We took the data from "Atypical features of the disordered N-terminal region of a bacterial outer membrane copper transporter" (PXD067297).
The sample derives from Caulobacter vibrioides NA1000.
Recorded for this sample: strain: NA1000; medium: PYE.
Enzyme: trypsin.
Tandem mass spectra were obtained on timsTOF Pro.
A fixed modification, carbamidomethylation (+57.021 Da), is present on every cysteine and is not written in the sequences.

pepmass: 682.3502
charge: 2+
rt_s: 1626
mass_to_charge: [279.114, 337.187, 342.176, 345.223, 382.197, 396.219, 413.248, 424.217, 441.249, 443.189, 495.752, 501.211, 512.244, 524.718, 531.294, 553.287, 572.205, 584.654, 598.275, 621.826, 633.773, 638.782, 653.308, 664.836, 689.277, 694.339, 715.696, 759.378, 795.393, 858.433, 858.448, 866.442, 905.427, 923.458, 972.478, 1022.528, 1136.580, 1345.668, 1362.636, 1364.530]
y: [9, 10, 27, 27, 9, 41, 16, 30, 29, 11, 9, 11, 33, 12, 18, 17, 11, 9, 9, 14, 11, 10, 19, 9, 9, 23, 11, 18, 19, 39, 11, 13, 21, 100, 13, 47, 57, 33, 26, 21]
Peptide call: AGVNVGATYADAVR
Conf.: 0.99
Calculated monoisotopic mass: 1362.6892 Da
Share of listed intensity explained: 47%
Bond coverage: 8 of 13
Organism: Caulobacter vibrioides
Measured neutral mass: 1362.686 Da
Termini: one end was not made by the enzyme
Order not fixed by the main ion series: A1-V3, A10-D11, A12-R14
Fragment assignments: y9 923.458 | y11 1136.580 | y10 1022.528 | b5-NH3 424.217 | b5 441.249 | b4 342.176 | y3 345.223 | y6 694.339 | y7 795.393 | y5 531.294 | a5 413.248 | y8 866.442